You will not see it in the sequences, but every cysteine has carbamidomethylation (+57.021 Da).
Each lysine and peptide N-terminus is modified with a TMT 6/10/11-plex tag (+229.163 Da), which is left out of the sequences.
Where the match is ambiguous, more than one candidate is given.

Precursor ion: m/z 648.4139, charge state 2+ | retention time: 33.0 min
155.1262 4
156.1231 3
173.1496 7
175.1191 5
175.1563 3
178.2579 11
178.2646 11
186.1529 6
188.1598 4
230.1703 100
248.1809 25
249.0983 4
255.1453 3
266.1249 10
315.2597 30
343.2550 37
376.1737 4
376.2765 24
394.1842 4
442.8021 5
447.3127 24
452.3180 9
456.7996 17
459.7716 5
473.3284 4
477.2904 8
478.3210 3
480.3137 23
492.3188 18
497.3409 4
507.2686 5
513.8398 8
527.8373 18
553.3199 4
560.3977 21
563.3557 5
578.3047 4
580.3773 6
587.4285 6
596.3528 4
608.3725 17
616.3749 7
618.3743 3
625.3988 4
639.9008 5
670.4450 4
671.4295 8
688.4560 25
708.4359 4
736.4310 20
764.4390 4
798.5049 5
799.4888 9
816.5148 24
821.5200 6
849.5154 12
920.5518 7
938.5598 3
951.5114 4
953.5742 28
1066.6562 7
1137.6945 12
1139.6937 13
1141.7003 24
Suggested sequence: IHQQLAK (confidence 95%)
Modifications: only the fixed ones | Elemental formula: C53[13C]8H104N14[15N]2O14 | Precursor error: +0.4 ppm | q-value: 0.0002 | Neutral mass: 1294.813 Da | Residues the ladder does not order: none
Ions assigned:
230.1703 tag ion
266.1249 internal HQ
315.2597 a1
343.2550 b1
376.2765 y1
394.1842 internal HQQ
447.3127 y2
452.3180 a2
477.2904 y6²⁺
480.3137 b2
507.2686 internal HQQL
560.3977 y3
580.3773 a3
608.3725 b3
639.9008 parent-NH3²⁺
670.4450 y4-H2O
671.4295 y4-NH3
688.4560 y4
708.4359 a4
736.4310 b4
799.4888 y5-NH3
816.5148 y5
821.5200 a5
849.5154 b5
920.5518 b6
953.5742 y6

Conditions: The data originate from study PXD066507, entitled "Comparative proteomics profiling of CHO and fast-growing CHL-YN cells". Species sampled: Cricetulus griseus. The sample: tmt channels: CHO-K1-IgG cells, CHL-YN-IgG cells, lung tissue (triplicates); fraction: 12. The enzyme used for digestion was trypsin. For these measurements the instrument was Orbitrap Fusion Lumos and fragmentation was done by HCD.